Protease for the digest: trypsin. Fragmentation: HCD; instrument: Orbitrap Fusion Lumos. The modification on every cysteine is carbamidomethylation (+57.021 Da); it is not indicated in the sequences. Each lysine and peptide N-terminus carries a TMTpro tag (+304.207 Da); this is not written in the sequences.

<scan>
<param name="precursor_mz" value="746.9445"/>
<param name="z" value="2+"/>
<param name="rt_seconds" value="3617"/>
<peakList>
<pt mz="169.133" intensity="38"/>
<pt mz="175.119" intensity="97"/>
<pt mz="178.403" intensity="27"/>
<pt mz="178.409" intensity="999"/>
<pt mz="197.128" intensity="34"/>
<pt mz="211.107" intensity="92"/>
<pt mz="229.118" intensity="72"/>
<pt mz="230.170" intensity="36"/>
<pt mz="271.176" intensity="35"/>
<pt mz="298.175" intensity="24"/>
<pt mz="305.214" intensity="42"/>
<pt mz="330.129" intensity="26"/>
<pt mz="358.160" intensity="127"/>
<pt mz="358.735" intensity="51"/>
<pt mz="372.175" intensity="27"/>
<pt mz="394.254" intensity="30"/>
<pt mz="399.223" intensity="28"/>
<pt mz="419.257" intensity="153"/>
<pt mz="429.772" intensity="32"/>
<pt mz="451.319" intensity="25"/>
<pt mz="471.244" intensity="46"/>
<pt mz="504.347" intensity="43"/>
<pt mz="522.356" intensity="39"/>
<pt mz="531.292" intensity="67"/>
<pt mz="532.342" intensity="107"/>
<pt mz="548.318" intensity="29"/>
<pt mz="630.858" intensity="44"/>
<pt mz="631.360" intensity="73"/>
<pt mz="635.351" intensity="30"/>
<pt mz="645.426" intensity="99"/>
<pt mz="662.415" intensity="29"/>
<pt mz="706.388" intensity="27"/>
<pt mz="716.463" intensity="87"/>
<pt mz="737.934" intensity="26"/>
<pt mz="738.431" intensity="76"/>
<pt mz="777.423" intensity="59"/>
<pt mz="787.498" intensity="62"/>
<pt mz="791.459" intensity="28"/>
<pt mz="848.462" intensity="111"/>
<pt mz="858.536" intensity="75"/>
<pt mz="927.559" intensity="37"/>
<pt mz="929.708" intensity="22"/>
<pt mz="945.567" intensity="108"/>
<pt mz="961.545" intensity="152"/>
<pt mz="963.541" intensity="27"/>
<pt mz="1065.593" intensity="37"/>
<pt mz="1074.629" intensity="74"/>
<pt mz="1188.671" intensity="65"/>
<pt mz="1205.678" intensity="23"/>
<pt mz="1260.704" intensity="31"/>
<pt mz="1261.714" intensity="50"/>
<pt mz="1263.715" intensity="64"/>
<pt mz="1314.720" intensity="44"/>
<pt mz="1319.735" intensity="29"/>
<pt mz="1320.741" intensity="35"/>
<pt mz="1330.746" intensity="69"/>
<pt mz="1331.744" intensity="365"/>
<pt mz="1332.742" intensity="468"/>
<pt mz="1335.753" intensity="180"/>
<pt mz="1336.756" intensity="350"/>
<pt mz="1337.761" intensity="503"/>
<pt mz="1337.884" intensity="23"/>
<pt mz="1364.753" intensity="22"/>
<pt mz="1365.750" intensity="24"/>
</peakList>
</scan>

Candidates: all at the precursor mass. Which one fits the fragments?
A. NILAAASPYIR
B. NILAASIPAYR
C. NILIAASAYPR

Selected: A, NILAAASPYIR. Matching b and y ions: 16 for A, 11 for B and 7 for C.

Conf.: almost certain
Peak assignments: y1 (175.12), y4 (548.32), y5 (635.35), y6 (706.39), y7 (777.42), y8 (848.46), y9 (961.55), y10 (1074.63), b1 (419.26), b2 (532.34), b3 (645.43), b4 (716.46), b5 (787.50), b6 (858.54), b7 (945.57), b9 (1205.68), y2-17 (271.18), y4-17 (531.29), b7-18 (927.56), a2 (504.35), precursor-18^2+ (737.93), precursor-17^2+ (738.43), whole tag (305.21)